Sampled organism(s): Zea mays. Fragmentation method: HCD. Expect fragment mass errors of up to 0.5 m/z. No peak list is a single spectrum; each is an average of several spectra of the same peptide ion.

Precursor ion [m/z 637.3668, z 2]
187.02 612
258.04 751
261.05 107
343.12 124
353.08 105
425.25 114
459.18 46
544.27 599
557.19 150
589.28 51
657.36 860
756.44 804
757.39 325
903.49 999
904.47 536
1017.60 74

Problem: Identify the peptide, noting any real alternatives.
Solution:
* GEALFVLAQLGR: 99%

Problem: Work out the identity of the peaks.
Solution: [(544.27, "y5+"), (657.36, "y6+"), (756.44, "y7+"), (903.49, "y8+"), (187.02, "b2+"), (258.04, "b3+"), (353.08, "b4-H2O+"), (343.12, "a4+"), (589.28, "a6+"), (757.39, "y7+ M+1"), (904.47, "y8+ M+1")]

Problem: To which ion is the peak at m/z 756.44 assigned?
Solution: m/z 756.44 represents y7+, namely the last 7 residues (VLAQLGR), charge 1+.

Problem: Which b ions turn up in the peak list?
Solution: b2 and b3.